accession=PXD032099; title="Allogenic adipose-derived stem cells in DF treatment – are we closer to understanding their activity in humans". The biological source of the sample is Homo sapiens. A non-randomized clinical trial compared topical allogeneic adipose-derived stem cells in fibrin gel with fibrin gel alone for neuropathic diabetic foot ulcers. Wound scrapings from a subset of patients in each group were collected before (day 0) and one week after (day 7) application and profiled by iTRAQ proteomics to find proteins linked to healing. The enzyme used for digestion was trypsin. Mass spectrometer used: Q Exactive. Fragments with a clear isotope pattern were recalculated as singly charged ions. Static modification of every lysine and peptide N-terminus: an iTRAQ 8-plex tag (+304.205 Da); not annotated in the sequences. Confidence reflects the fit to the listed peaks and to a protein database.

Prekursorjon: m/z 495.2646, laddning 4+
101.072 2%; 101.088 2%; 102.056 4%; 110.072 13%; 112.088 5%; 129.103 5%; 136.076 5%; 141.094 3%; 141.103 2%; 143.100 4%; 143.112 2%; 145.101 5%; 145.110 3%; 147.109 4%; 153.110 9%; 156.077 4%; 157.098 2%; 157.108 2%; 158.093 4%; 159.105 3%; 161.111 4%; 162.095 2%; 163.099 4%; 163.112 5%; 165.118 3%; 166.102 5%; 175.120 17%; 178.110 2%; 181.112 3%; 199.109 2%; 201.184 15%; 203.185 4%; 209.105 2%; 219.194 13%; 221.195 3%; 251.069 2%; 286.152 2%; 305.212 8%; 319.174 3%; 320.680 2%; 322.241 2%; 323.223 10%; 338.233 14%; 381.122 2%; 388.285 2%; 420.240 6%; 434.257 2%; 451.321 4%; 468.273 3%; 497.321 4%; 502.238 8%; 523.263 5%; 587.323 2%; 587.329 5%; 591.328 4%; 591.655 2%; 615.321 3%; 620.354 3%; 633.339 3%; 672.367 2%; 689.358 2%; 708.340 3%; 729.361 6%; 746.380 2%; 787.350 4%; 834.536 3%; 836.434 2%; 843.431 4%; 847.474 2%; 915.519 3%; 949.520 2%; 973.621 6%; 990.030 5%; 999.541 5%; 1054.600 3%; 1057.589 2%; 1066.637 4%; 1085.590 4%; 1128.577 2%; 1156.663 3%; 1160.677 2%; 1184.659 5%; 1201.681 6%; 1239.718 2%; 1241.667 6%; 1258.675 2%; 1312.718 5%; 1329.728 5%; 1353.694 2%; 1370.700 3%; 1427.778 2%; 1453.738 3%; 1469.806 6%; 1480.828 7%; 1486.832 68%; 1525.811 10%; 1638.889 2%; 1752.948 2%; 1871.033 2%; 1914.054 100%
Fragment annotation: y_1 = 175.120, y_6 = 689.358, y_7 = 746.380, y_8 = 843.431, y_9 = 999.541, y_10 = 1128.577, y_11 = 1241.667, y_12 = 1370.700, y_1-H2O = 157.108, y_1-NH3 = 158.093, y_7-NH3 = 729.361, y_12-NH3 = 1353.694, y_13-CH4SO = 1453.738, b_2-NH3 = 591.328, b_5-CH4SO = 915.519, b_11-CH4SO = 1525.811, b_12-CH4SO = 1638.889, immonium E = 102.056, immonium R-NH3 = 112.088, intact tag = 305.212
Hits:
1. RM(ox)ELERPGGNEITR 90%
Modified residues: oxidation on M2; Chemical formula: C74[13C]7H140N27[15N]O27S; Calculated mass: 1977.0369 Da; Share of listed intensity explained: 16%; Backbone bonds with an ion: 8 of 13; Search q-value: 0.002; From protein: Fibrinogen alpha chain (FGA, P02671); Location: 258-271; Taxon: Homo sapiens; Specificity: one end was not made by the enzyme